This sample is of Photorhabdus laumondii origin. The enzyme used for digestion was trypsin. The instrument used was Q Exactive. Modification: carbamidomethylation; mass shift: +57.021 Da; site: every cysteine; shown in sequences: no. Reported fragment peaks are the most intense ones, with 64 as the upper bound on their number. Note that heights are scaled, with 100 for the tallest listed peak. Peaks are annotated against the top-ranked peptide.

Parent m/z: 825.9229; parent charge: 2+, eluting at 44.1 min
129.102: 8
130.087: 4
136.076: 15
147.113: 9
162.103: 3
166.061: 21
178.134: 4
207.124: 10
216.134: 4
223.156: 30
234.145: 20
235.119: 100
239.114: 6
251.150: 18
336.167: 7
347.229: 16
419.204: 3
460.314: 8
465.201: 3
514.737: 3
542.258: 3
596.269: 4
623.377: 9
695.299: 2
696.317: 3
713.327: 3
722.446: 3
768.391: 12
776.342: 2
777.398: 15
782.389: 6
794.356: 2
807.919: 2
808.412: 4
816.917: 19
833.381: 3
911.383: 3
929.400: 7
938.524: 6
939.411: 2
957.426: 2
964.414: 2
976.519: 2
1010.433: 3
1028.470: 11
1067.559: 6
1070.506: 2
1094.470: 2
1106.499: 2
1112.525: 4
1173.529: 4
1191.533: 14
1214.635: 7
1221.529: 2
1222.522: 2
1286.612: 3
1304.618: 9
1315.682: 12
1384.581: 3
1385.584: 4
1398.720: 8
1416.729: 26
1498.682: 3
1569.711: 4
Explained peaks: 147.113: y1 +K; 234.145: y2 +S; 347.229: y3 +L; 460.314: y4 +I; 623.377: y5 +Y; 722.446: y6 +V; 938.524: y8 +SE; 1067.559: y9 +E; 1214.635: y10 +F; 1315.682: y11 +T; 1416.729: y12 +T; 777.398: y13++ +H; 235.119: b2 +PH; 336.167: b3 +T; 713.327: b6 +TFE; 929.400: b8 +SE; 465.201: b8++; 1028.470: b9 +V; 514.737: b9++; 1191.533: b10 +Y; 596.269: b10++; 1304.618: b11 +I; 129.102: y1-H2O; 130.087: y1-NH3; 216.134: y2-H2O; 1398.720: y12-H2O; 768.391: y13-H2O++; 419.204: b4-H2O; 911.383: b8-H2O; 1173.529: b10-H2O; 1286.612: b11-H2O; 207.124: a2; 816.917: prec-H2O++; 239.114: int HT; 136.076: immonium Y
Best hit: PHTTFESEVYILSK - 0.99
PTMs: none | Molecular formula: C76H115N17O24 | Precursor error: +0.7 ppm | Neutral mass: 1649.831 Da